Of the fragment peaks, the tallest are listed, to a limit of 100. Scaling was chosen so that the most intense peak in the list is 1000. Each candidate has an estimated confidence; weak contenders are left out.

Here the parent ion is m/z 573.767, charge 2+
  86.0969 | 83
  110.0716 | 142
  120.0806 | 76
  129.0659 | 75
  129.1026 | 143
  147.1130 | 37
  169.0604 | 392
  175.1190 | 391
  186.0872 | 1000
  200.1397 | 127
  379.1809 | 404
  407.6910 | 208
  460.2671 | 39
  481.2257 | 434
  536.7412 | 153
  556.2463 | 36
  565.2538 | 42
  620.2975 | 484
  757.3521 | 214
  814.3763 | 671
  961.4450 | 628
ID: GQFGHC[+57.0215]WVR (99%)
Modified residues: carbamidomethylation on C6
Calculated mass: 1145.5189 Da
Matched intensity: 91%
Bonds covered: 6 of 8
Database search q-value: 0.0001
From protein: Elongation factor G 1 (fusA, Q88QN8)
Protein's organism: Pseudomonas putida
Neutral mass: 1145.519 Da
Order not shown by the fragments: G1-Q2, W7-V8
Peak assignments:
H immonium: 110.0716
F immonium: 120.0806
b2-17: 169.0604
y1: 175.1190
b2: 186.0872
y5^2: 379.1809
y6^2: 407.6910
y3: 460.2671
y7^2: 481.2257
y8-17^2: 536.7412
precursor-17^2: 565.2538
y4: 620.2975
y5: 757.3521
y6: 814.3763
y7: 961.4450

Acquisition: The sample was prepared from Pseudomonas putida KT2440. Recorded for this sample: strain: PaW85 (KT2440 isogenic); material: whole cells; genotype: truA deletion; medium: M9 glucose + casamino acids; time: mid-log phase. Proteins were proteolysed with trypsin. These spectra were measured on LTQ Orbitrap XL.